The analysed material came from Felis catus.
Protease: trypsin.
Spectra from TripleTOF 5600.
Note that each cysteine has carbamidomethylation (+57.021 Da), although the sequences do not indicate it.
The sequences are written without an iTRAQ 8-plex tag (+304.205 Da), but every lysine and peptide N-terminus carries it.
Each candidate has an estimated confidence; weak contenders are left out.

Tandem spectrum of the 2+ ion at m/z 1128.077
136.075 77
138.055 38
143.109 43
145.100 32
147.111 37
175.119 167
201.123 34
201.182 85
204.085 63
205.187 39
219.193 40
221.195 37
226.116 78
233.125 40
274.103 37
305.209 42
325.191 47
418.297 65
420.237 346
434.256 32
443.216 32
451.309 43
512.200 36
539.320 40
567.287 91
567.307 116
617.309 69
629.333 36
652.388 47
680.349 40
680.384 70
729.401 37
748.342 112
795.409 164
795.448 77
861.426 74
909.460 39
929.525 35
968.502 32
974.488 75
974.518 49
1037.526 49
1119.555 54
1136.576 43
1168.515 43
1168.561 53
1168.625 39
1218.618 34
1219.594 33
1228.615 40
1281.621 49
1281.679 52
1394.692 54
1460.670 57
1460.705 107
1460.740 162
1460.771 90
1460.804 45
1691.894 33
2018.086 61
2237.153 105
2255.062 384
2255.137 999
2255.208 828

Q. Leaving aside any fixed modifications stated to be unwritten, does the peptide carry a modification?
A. None.

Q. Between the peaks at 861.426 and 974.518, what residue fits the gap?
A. Observed 113.092, residue mass 113.084, matched to leucine or isoleucine (L/I).

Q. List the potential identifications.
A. DFIDNQMLLLMAQQDR
Confidence in the match: 0.99
Next best: none found

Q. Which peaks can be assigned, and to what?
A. 175.119 [y1], 617.309 [y5], 748.342 [y6], 861.426 [y7], 974.518 [y8], 1218.618 [y10], 1460.740 [y12], 420.237 [b1], 567.307 [b2], 680.384 [b3], 795.409 [b4], 909.460 [b5], 1037.526 [b6], 1168.561 [b7], 1281.621 [b8], 1691.894 [b12-H2O], 539.320 [a2], 652.388 [a3], 1119.555 [prec-NH3^2], 2255.137 [prec]

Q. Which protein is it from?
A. protein-serine/threonine phosphatase (SSH3, A0ABI8A2H5), residues 311 to 326.

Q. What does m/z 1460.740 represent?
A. m/z: 1460.740 | Ion: y12 | Description: the last 12 residues (NQMLLLMAQQDR), charge 1+

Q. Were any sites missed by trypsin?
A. No missed sites.